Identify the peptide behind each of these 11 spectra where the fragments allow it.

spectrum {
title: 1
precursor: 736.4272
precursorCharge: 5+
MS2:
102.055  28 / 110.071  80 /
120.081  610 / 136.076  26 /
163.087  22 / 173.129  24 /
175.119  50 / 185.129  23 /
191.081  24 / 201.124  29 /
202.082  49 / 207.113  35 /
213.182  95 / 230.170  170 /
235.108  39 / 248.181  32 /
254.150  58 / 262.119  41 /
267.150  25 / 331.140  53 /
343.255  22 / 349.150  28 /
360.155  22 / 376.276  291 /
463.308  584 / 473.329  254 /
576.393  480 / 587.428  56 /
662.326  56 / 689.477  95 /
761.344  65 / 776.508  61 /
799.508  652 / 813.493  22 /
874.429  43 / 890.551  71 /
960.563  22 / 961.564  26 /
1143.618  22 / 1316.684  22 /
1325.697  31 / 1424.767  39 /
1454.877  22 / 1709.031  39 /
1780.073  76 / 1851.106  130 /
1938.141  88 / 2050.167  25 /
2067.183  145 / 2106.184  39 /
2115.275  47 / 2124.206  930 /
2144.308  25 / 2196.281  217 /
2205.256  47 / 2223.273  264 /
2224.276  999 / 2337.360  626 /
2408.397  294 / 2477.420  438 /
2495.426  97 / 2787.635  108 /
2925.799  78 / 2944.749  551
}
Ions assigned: 2124.21 = b14; 799.51 = b3; 120.08 = immonium F; 463.31 = y2; 576.39 = y3; 2477.42 = b18-NH3; 376.28 = y1; 2223.27 = b15; 230.17 = intact tag; 2067.18 = b13; 1851.11 = b11; 689.48 = y4; 1938.14 = b12; 1780.07 = b10; 890.55 = y6; 776.51 = y5; 587.43 = b1; 331.14 = internal FNS-H2O; 202.08 = internal NS; 2205.26 = b15-H2O; 262.12 = internal FN; 1709.03 = b9; 235.11 = internal SF; 2106.18 = b14-H2O; 207.11 = internal SF-CO; 201.12 = internal SL; 102.06 = immonium E; 349.15 = internal FNS; 2050.17 = b13-NH3; 173.13 = internal SL-CO; 185.13 = internal LA; 960.56 = b12-H2O²⁺
Top candidate: [+229.1629]-K[+229.1629]PDPNIK[+229.1629]NNAASEGVLASFFNSLLSK[+229.1629]
Estimated probability: 99%
Precursor mass error: +0.9 ppm
Bonds covered: 15 of 25

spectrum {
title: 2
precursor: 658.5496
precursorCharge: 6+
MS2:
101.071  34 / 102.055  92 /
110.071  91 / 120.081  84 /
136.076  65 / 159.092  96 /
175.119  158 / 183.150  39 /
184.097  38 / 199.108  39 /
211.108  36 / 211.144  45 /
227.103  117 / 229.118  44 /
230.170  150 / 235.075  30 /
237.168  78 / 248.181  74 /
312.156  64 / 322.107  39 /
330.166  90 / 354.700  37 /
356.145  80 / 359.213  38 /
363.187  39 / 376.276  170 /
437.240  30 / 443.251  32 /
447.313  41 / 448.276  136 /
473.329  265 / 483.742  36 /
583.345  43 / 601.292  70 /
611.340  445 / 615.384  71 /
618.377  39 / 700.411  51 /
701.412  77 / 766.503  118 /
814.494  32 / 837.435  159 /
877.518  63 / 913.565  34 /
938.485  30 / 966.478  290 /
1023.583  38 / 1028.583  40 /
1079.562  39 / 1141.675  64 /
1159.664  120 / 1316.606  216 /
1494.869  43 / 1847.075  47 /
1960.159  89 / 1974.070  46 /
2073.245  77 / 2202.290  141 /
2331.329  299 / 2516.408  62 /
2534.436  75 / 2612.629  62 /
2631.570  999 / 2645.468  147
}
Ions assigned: 2331.33 = b14; 473.33 = y2; 376.28 = y1; 230.17 = intact tag; 2645.47 = b16; 2202.29 = b13; 766.50 = y5; 159.09 = immonium W; 102.06 = immonium E; 330.17 = internal DLT; 1960.16 = b11; 237.17 = y2²⁺; 2073.25 = b12; 312.16 = internal DLT-H2O; 1847.08 = b10; 101.07 = immonium Q; 437.24 = internal PEPL
Top candidate: [+229.1629]-SDLTVK[+229.1629]EK[+229.1629]EELIEEWQPEPLVPPVPK[+229.1629]
Estimated probability: 90%
Precursor mass error: +0.3 ppm
Bonds covered: 9 of 25

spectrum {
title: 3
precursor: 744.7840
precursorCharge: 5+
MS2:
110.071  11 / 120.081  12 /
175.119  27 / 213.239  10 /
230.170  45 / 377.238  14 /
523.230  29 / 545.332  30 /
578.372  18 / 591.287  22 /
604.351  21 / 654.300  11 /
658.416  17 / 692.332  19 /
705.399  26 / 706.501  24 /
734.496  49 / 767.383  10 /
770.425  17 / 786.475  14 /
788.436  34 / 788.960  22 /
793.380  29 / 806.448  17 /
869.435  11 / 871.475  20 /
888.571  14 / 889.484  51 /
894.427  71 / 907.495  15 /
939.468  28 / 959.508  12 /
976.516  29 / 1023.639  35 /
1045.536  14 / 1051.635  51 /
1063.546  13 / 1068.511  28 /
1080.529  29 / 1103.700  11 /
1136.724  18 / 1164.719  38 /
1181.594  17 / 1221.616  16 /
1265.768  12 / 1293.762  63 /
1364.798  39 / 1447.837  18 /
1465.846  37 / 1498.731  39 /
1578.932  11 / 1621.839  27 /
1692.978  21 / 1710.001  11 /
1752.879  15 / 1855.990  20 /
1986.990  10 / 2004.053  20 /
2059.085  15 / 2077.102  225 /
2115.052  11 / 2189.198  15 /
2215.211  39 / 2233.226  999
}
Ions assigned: 230.17 = intact tag; 545.33 = b3; 175.12 = y1; 658.42 = b4; 786.48 = b5; 110.07 = immonium H; 2115.05 = y18-NH3; 1986.99 = y17-NH3
Top candidate: [+229.1629]-MALIQMGSVEEAVQALIDLHNHDLGENHHLR
Estimated probability: 60%
Alternatives: [+229.1629]-GGK[+229.1629]PLIMYSC[+57.0215]HGLGGNQYFEYTTQRDLR (5%); other (35%)

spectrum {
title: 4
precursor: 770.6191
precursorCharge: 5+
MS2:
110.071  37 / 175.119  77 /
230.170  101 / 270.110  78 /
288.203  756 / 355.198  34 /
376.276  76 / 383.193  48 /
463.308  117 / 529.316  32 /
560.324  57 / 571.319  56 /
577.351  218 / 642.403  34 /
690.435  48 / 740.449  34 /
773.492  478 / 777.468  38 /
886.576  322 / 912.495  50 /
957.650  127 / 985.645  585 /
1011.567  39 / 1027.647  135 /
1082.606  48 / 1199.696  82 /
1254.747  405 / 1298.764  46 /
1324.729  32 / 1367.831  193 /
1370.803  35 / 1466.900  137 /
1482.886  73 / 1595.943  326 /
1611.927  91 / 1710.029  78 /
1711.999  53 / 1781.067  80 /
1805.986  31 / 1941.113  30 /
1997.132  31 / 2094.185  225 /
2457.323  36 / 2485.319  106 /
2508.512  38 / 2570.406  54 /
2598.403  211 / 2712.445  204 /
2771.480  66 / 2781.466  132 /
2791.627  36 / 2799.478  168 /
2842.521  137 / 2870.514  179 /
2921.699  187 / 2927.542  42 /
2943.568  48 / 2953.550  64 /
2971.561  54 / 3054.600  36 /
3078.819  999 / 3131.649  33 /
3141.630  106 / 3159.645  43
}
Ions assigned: 577.35 = y3; 2598.40 = b21; 2712.45 = b22; 2870.51 = b24; 2799.48 = b23; 2842.52 = a24; 2781.47 = b23-H2O; 463.31 = y2; 2485.32 = b20; 3141.63 = b27-H2O; 230.17 = intact tag; 376.28 = y1; 2771.48 = a23; 2953.55 = b25-H2O; 560.32 = y3-NH3; 2971.56 = b25; 2570.41 = a21; 2943.57 = a25; 690.44 = y4; 3159.65 = b27; 777.47 = y5; 2457.32 = a20; 3054.60 = b26-H2O; 642.40 = b4; 3131.65 = a27; 529.32 = b3
Top candidate: [+229.1629]-GIEILTDMSRPVELSDRETLLNSATTSLNSK[+229.1629]
Estimated probability: 90%
Precursor mass error: -0.4 ppm
Bonds covered: 13 of 30

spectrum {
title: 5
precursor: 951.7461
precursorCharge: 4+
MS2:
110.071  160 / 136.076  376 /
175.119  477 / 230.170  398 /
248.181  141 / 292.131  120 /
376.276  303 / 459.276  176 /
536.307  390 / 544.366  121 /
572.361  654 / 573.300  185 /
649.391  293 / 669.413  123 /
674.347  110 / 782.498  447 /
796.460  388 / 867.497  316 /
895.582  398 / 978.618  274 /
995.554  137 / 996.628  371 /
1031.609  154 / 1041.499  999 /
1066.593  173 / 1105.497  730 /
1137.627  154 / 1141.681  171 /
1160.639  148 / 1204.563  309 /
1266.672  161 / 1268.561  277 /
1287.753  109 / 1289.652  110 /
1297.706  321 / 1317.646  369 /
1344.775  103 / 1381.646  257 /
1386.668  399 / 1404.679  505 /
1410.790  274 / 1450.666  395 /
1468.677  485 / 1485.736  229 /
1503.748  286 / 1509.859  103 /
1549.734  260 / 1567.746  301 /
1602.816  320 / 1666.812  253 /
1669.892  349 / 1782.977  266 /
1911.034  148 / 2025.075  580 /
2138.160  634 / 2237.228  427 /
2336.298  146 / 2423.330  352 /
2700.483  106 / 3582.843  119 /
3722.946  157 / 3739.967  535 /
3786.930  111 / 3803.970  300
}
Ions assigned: 1041.50 = b7-CH4SO; 1105.50 = b7; 2138.16 = y16; 2025.08 = y15; 1404.68 = b10-CH4SO; 1468.68 = b10; 175.12 = y1; 2237.23 = y17; 230.17 = intact tag; 1450.67 = b10-H2O; 136.08 = immonium Y; 1317.65 = b9-CH4SO; 2423.33 = y19; 1669.89 = y12; 1297.71 = y9; 1602.82 = b12-CH4SO; 1204.56 = b8-CH4SO; 1567.75 = b11; 3803.97 = prec; 1503.75 = b11-CH4SO; 1268.56 = b8; 1410.79 = y10; 1782.98 = y13; 1549.73 = b11-H2O; 1381.65 = b9; 1666.81 = b12; 573.30 = y5; 110.07 = immonium H; 1031.61 = y7; 1911.03 = y14; 1160.64 = y8; 2336.30 = y18; 674.35 = y6; 1509.86 = y11
Top candidate: [+229.1629]-RM[+15.9949]PC[+57.0215]AEDYLSVVLNQLC[+57.0215]VLHEK[+229.1629]TPVSDR
Estimated probability: 99%
Precursor mass error: -0.6 ppm
Bonds covered: 18 of 27

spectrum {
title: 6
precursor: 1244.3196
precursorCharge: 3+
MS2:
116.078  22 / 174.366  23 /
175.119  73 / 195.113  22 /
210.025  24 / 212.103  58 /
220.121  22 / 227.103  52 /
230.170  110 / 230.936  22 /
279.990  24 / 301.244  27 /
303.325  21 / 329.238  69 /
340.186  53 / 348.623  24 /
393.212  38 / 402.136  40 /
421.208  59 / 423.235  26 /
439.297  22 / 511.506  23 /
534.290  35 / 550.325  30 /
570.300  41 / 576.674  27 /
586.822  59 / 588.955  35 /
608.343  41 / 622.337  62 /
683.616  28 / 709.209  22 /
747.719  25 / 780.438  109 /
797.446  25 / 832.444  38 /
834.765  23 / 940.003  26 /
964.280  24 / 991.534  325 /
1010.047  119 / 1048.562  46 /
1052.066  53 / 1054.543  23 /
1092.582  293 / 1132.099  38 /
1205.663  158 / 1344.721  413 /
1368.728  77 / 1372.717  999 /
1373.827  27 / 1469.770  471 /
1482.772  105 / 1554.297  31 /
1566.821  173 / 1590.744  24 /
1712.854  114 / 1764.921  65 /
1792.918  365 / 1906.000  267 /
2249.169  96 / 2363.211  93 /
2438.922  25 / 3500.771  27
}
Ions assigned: 1372.72 = b10; 1469.77 = b11; 1344.72 = a10; 1792.92 = b14; 991.53 = y8; 1092.58 = y9; 1906.00 = b15; 1566.82 = b12; 1205.66 = y10; 1010.05 = b16²⁺; 1712.85 = y14; 230.17 = intact tag; 780.44 = y6; 1482.77 = y12; 2249.17 = b18; 2363.21 = b19; 1368.73 = y11; 175.12 = y1; 329.24 = b1; 1764.92 = a14; 622.34 = b9²⁺; 421.21 = internal EPPP; 586.82 = b8²⁺; 212.10 = internal PN; 340.19 = internal PEL; 1052.07 = b17-NH3²⁺; 227.10 = internal EP; 570.30 = y4; 832.44 = b13²⁺; 534.29 = internal PPPEL; 550.33 = internal PPELL; 301.24 = a1; 423.24 = y3; 797.45 = b5-NH3; 195.11 = internal PP
Top candidate: [+229.1629]-VNSQRPFNAEPPPELLTENYITPNPIFFTR
Estimated probability: 99%
Precursor mass error: +0.3 ppm
Bonds covered: 19 of 29

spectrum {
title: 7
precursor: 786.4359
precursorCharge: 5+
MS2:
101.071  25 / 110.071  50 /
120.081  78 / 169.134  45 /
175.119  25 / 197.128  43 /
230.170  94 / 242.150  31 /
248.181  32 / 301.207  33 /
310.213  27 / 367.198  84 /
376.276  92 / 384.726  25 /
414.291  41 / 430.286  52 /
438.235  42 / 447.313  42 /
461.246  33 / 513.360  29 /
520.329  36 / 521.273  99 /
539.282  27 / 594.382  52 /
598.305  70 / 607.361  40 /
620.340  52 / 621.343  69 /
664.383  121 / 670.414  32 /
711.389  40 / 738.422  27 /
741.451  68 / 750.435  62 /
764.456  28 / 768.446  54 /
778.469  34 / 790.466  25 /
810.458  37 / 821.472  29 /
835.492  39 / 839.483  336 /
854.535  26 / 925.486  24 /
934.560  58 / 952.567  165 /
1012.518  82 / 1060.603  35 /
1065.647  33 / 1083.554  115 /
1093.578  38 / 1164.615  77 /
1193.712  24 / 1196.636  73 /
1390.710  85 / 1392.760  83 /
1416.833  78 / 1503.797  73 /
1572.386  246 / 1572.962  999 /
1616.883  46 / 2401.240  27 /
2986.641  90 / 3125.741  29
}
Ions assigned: 839.48 = b7; 952.57 = b8; 1083.55 = y10; 230.17 = intact tag; 2986.64 = b27-NH3; 1392.76 = y13; 1012.52 = y9; 120.08 = immonium F; 1196.64 = y11; 598.31 = y5; 750.44 = b6-H2O; 934.56 = b8-H2O; 768.45 = b6; 430.29 = b2; 110.07 = immonium H; 711.39 = y6; 810.46 = y7; 1065.65 = b9; 461.25 = y4; 242.15 = internal GAL; 821.47 = b7-H2O; 310.21 = internal PVL; 101.07 = immonium Q; 175.12 = y1; 925.49 = y8; 1193.71 = b10
Top candidate: [+229.1629]-LSPPSGALLQVLDLRDPQFSATPVLASDVIHAQSR
Estimated probability: 90%
Precursor mass error: +0.3 ppm
Bonds covered: 16 of 34

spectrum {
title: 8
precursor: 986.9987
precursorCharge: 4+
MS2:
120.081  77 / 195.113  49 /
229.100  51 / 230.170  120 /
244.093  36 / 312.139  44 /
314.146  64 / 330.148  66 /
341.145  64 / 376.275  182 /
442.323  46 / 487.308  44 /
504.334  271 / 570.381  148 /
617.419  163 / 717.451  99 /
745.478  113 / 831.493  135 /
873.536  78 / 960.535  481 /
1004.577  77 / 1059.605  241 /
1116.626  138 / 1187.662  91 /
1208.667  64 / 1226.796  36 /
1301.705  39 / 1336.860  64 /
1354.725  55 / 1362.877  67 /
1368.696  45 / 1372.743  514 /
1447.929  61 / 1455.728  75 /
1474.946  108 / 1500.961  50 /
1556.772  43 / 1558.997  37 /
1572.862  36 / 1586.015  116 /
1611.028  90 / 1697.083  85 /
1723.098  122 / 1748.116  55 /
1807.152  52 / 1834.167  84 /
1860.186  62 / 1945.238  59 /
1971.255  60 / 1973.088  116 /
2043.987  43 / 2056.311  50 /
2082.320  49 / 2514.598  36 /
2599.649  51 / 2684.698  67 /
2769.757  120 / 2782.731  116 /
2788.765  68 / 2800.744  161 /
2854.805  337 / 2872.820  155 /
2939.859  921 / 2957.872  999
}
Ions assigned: 1372.74 = b11; 960.54 = b6; 504.33 = y2; 1059.61 = b7; 376.28 = y1; 617.42 = y3; 570.38 = b3; 1116.63 = b8; 831.49 = b5; 230.17 = intact tag; 745.48 = y4; 717.45 = b4; 1187.66 = b9; 873.54 = y5; 120.08 = immonium F; 1004.58 = y6; 1455.73 = y10; 330.15 = internal TPM; 314.15 = internal GANA; 341.15 = internal PEN; 1208.67 = y8; 1354.73 = b11-H2O; 442.32 = b2; 1368.70 = y9; 312.14 = internal TPM-H2O; 487.31 = y2-NH3; 2043.99 = y15; 1556.77 = y11; 1301.71 = b10; 1572.86 = b13
Top candidate: [+229.1629]-VLQFNEVGANAVTPMTPENFTSC[+57.0215]GFMQQIQK[+229.1629]
Estimated probability: 99%
Precursor mass error: -0.5 ppm
Bonds covered: 22 of 30

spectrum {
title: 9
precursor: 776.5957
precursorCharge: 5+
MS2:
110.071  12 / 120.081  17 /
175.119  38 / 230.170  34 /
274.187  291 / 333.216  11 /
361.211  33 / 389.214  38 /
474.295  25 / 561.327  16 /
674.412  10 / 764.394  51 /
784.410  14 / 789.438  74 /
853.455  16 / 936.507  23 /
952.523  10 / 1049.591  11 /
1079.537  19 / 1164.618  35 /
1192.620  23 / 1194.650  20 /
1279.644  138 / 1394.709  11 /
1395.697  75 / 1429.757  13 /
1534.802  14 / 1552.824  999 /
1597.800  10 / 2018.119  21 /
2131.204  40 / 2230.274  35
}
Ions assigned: 1395.70 = b11-NH3; 175.12 = y1; 230.17 = intact tag; 1194.65 = b9; 120.08 = immonium F; 853.46 = b6; 1429.76 = y13; 110.07 = immonium H; 1394.71 = b11-H2O; 1597.80 = b13; 952.52 = b7
Top candidate: [+229.1629]-GMNALHVLEMSANPLDNNGIEPGAFEGVTVFHIR
Estimated probability: 60%
Alternatives: other (40%)

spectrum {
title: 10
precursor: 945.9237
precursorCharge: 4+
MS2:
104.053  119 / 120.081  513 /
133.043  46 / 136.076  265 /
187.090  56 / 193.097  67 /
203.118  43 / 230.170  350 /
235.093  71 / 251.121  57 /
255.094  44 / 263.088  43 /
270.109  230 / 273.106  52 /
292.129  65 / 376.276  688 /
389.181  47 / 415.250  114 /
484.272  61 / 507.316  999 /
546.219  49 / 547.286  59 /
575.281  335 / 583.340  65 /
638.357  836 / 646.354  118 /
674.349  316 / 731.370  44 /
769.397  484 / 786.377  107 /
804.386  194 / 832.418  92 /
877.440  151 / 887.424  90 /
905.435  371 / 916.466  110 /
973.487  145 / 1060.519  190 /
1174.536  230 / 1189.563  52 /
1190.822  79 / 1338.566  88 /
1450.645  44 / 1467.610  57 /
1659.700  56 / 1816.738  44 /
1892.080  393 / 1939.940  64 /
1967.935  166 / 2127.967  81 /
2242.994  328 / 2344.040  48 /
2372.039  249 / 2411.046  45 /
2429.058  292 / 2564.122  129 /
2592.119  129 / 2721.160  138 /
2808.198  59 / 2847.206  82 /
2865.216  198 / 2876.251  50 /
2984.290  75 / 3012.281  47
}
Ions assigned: 507.32 = y2; 638.36 = y3; 376.28 = y1; 120.08 = immonium F; 769.40 = y4; 230.17 = intact tag; 575.28 = b3; 2242.99 = b15; 674.35 = b4; 2429.06 = b17; 136.08 = immonium Y; 2372.04 = b16; 1174.54 = b9; 2865.22 = b21; 1060.52 = y7; 1967.94 = b13; 973.49 = y6; 2721.16 = b19; 2564.12 = a18; 2592.12 = b18; 104.05 = immonium M; 646.35 = a4; 415.25 = b2; 916.47 = y5; 2847.21 = b21-H2O; 2127.97 = b14; 2984.29 = a22; 235.09 = internal MM-CO; 292.13 = internal SGF; 1939.94 = a13; 547.29 = a3; 2808.20 = b20; 1189.56 = y8; 2344.04 = a16; 3012.28 = b22; 133.04 = immonium C(cam); 2411.05 = b17-H2O; 1450.65 = b11; 263.09 = internal MM
Top candidate: [+229.1629]-GQC[+57.0215]VNTP[+15.9949]GDFEC[+57.0215]K[+229.1629]C[+57.0215]DEGYESGFMMMK[+229.1629]
Estimated probability: 99%
Precursor mass error: -0.5 ppm
Bonds covered: 18 of 25

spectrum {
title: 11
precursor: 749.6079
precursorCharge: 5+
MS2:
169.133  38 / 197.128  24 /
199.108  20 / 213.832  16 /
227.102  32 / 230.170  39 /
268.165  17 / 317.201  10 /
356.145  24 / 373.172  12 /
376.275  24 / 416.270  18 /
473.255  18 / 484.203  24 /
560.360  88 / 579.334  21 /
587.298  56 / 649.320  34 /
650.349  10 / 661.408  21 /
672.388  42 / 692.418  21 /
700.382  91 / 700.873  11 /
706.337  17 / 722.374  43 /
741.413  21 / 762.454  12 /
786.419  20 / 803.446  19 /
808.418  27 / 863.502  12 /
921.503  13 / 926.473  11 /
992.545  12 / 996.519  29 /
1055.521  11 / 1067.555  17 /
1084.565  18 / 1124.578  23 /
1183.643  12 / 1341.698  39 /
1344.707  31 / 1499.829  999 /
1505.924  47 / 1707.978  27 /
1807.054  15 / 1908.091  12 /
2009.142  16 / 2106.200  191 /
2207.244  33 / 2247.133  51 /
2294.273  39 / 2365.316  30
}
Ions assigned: 2106.20 = y13; 700.38 = b5; 587.30 = b4; 1505.92 = y7; 672.39 = a5; 2294.27 = y15; 230.17 = intact tag; 2207.24 = y14; 2365.32 = y16; 1707.98 = y9; 484.20 = internal PEEQ; 356.15 = internal PEE; 376.28 = y1; 416.27 = y3-NH3²⁺; 473.26 = b3; 268.17 = internal PVA; 2009.14 = y12; 1807.05 = y10; 1908.09 = y11; 1055.52 = b8; 926.47 = b7
Top candidate: [+229.1629]-AGDNIPEEQPVASTPTTVSDGENK[+229.1629]K[+229.1629]DK[+229.1629]
Estimated probability: 99%
Precursor mass error: -0.1 ppm
Bonds covered: 15 of 26

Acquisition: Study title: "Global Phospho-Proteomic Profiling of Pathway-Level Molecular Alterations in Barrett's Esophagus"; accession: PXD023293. Sample: Homo sapiens. Protease for the digest: trypsin. The mass spectrometer used for acquisition was Q Exactive HF-X. The software merged each recognised isotope cluster into one peak at charge 1.